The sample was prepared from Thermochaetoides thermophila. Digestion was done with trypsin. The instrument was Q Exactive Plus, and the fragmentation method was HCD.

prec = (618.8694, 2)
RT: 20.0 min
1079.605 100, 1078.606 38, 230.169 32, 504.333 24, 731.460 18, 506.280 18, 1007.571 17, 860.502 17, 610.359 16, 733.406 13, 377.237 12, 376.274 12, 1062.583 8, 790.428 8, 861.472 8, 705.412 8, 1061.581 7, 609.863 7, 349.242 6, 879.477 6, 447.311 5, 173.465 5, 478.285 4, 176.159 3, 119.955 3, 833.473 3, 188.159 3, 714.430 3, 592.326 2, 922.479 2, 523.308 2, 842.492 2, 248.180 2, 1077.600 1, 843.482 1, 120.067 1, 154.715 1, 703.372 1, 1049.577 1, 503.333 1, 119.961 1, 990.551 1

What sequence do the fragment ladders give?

The neutral mass of the precursor (m/z 618.8694, 2+) is 1235.724 Da.

From a start of water plus a proton (19.018), the y ions read from the C-terminal end:
y1 376.274: +357.256 = K(+229.16)
y2 447.311: +71.037 = A
y3 504.333: +57.022 = G
y5 731.460: +227.127 = a gap consistent with A + R, or L/I + N, or Q + V
y6 860.502: +129.042 = E
From the end of the y ladder to the whole peptide (MH+): 376.23 = F with the terminal +229.16

Reading the b ions from the N-terminus, with a proton (1.007) as the start:
b1 377.237: +376.230 = F with the terminal +229.16
b2 506.280: +129.043 = E
b4 733.406: +227.126 = a gap consistent with A + R, or L/I + N, or Q + V
b5 790.428: +57.022 = G
b6 861.472: +71.044 = A
How far from the last b ion to MH+ minus water? 357.25 = K(+229.16)

That gives (+229.16)-FE(227.126 Da)GAK(+229.16); these steps do not settle the rest.

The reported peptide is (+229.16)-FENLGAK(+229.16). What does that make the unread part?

227.126 Da is NL, whose residues add up to 227.127.
The peptide's calculated mass is 1235.728 Da.

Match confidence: near certain
Peak annotations:
mz,ion
230.169,intact tag
349.242,a1
376.274,y1
377.237,b1
447.311,y2
478.285,a2
504.333,y3
506.280,b2
592.326,a3
609.863,parent-H2O 2+
610.359,parent-NH3 2+
705.412,a4
714.430,y5-NH3
731.460,y5
733.406,b4
790.428,b5
833.473,a6
842.492,y6-H2O
843.482,y6-NH3
860.502,y6
861.472,b6